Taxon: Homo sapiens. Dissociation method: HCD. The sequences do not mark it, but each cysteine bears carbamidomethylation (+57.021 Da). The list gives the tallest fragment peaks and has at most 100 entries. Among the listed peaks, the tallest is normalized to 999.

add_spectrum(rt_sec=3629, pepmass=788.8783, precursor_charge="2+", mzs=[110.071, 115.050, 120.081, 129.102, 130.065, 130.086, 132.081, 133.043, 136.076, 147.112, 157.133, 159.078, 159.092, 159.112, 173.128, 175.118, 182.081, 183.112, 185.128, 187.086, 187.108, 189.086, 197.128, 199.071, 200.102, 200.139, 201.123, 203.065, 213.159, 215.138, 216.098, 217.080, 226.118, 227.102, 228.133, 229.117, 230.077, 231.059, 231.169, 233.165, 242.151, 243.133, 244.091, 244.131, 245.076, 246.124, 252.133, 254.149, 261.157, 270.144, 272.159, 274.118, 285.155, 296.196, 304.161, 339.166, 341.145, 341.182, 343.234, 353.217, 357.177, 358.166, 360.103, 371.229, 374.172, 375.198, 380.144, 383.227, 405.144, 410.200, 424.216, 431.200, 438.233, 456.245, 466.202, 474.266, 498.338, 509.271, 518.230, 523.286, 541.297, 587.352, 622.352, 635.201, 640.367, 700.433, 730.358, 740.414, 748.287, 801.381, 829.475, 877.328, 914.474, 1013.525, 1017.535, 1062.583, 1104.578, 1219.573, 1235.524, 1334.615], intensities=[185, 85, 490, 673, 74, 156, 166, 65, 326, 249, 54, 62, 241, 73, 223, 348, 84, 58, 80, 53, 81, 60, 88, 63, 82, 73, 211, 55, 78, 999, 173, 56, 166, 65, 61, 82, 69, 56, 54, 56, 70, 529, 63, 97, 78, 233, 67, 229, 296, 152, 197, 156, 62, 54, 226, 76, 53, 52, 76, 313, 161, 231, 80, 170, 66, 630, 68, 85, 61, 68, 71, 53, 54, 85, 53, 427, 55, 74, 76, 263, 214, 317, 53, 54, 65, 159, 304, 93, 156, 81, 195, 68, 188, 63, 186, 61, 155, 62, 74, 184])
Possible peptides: {"LEDDSGMELLVNNK": "high"}
Mods: none; Formula: C65H109N17O26S; Mass error: -1.9 ppm; Share of listed intensity explained: 40%; Backbone bonds with an ion: 11 of 13; Protein match: E3 ubiquitin-protein ligase UBR4 (UBR4, Q5T4S7); Location: 4400-4413; Residues the ladder does not order: L1-E2, G6-M7
Annotated peaks:
129.10,y1-H2O
130.09,y1-NH3
147.11,y1
215.14,a2
243.13,b2
244.13,y2-NH3
261.16,y2
358.17,b3
360.10,internal-EDD
374.17,internal-MEL
375.20,y3
405.14,internal-SGME
474.27,y4
509.27,y9^2
587.35,y5
700.43,y6
748.29,b7
829.48,y7
877.33,b8
1017.54,y9
1104.58,y10
1334.62,y12